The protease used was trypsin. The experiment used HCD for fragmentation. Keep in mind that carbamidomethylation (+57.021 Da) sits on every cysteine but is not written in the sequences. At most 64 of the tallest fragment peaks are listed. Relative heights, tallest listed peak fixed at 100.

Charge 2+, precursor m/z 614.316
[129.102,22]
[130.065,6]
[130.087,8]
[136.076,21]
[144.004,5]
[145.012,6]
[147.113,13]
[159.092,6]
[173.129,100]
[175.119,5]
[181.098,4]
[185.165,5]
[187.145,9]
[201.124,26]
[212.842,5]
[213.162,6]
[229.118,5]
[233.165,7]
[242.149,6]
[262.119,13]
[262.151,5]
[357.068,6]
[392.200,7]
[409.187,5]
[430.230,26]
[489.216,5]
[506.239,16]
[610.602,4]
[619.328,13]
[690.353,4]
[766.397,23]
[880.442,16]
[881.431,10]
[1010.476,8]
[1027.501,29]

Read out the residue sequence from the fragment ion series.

Given a precursor m/z of 614.316 and a charge of 2+, the neutral mass equals 1226.617 Da.

Beginning at water plus a proton (19.018), read the y ions from the C-terminus:
y1 147.113: +128.095 = K
y3 392.200: +245.087 = a gap that may be M + N (this step gives no order)
y4 506.239: +114.039 = N
y5 619.328: +113.089 = L/I
y6 766.397: +147.069 = F
y7 880.442: +114.045 = N
y8 1027.501: +147.059 = F
Remainder from the last y ion to MH+: 200.12 = a gap that may be L/I + S, or T + V (this step gives no order)

Putting the steps together: <200.12>FNFLN<245.087>K. This is not a full sequence. L is written for L/I.

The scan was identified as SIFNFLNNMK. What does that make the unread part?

SI weighs 200.116, for the gap of 200.12.
NM weighs 245.083, for the gap of 245.087.
Peptide mass: 1226.612 Da (calculated).

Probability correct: 99%
Assigned peaks:
| m/z | ion |
|---|---|
| 129.10 | y1-H2O |
| 130.09 | y1-NH3 |
| 147.11 | y1 |
| 173.13 | a2 |
| 201.12 | b2 |
| 262.12 | int FN |
| 392.20 | y3 |
| 409.19 | int FNF |
| 489.22 | y4-NH3 |
| 506.24 | y4 |
| 619.33 | y5 |
| 766.40 | y6 |
| 880.44 | y7 |
| 1010.48 | y8-NH3 |
| 1027.50 | y8 |